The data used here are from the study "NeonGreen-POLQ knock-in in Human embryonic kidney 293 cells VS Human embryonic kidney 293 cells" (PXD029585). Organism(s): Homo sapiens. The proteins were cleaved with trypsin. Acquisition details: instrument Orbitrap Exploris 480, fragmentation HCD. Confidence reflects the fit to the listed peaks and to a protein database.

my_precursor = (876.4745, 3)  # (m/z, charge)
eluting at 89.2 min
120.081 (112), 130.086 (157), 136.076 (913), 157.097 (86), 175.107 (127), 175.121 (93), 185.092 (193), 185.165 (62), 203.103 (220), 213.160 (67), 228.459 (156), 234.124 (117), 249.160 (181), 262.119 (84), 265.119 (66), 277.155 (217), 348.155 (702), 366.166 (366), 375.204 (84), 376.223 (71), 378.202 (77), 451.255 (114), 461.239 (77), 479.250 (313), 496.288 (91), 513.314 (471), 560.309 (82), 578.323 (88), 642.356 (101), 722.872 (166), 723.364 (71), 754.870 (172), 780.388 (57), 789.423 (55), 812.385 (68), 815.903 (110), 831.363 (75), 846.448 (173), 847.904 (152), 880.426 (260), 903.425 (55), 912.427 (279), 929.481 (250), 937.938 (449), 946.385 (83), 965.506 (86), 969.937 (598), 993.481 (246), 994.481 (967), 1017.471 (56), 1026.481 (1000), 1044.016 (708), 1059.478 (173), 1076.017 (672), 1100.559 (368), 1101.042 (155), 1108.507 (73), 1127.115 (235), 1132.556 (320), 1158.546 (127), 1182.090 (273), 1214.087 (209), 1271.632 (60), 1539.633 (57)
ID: NFLPILFNLYGQPVAAGDTPAPRR
Confidence: low, 60%
Alternative assignments: other, low, 40%
Ion assignments: imm(F) at 120.081 | imm(Y) at 136.076 | y(1) at 175.121 | a(2) at 234.124 | b(2) at 262.119 | b(3) at 375.204 | y(18)++ at 965.506 | y(21)++ at 1127.115
Looks chimeric with: TTYLVLDEADRMLDM(ox)GFEPQIR [z=3] - b(2) at 203.103 | b(3) at 366.166 | b(4) at 479.250 | y(4) at 513.314 | b(5) at 578.323 | y(5) at 642.356 | y(6) at 789.423 | y(7) at 846.448 | y(8) at 993.481 | y(9) at 1108.507